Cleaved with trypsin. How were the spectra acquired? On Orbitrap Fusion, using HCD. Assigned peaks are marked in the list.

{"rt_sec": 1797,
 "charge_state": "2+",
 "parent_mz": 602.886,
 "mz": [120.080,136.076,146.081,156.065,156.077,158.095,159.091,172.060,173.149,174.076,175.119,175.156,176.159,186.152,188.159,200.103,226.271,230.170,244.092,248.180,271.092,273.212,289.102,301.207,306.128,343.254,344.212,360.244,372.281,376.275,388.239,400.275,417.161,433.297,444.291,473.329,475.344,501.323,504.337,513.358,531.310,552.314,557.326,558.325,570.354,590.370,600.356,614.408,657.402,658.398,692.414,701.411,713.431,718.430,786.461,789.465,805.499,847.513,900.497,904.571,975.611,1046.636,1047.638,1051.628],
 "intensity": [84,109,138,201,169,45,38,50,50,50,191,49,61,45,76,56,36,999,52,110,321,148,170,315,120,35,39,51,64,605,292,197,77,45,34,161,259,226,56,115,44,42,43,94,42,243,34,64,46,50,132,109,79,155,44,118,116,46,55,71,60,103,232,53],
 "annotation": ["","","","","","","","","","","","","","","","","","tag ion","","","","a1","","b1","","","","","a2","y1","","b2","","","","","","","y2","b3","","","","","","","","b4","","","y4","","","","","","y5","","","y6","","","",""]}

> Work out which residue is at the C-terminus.
K = lysine.

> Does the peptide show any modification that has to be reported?
Yes, this peptide has a TMT 6/10/11-plex tag on the N-terminus and a TMT 6/10/11-plex tag on K7.

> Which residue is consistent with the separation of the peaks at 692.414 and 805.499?
That is a gap of 113.085, so it matches leucine or isoleucine (L/I) (residue mass 113.084).

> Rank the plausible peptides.
[TMT6plex]-AVLTSQK[TMT6plex] - 0.95

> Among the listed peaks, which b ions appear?
b1, b2, b3 and b4.